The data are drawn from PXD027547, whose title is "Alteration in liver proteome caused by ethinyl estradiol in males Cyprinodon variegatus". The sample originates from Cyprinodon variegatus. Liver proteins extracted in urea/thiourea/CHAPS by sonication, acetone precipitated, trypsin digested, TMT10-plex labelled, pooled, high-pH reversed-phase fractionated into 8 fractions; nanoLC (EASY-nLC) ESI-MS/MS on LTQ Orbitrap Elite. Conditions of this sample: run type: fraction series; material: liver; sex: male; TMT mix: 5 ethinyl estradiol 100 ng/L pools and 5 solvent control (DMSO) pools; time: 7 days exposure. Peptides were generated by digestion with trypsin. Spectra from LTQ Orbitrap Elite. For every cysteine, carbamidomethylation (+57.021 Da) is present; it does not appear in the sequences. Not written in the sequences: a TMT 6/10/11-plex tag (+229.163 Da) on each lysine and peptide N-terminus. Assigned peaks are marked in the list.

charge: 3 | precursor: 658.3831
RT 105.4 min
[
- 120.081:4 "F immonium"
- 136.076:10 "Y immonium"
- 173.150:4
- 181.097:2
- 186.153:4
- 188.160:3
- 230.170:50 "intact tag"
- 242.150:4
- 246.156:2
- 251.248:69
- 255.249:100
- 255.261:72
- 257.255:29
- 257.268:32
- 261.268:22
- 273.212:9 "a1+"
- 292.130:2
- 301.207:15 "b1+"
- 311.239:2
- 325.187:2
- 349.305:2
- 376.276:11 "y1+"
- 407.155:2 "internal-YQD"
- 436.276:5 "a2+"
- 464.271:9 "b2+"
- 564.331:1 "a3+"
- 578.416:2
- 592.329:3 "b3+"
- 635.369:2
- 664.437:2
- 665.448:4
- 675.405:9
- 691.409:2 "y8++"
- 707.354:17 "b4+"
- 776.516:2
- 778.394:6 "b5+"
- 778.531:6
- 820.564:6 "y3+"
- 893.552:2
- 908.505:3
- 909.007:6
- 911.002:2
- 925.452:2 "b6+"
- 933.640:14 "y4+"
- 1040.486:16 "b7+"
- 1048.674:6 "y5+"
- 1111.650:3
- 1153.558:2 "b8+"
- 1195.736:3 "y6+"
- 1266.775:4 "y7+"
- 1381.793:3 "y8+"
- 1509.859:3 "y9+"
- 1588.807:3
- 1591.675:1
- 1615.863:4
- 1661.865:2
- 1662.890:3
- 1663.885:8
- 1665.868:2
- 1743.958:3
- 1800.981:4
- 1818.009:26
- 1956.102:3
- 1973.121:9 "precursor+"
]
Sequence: AYQDAFDISKK
Confidence: 99%
Runners-up: nothing close
PTMs: only the fixed ones; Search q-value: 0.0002; Neutral mass: 1972.127 Da; Order not fixed by the main ion series: S9-K10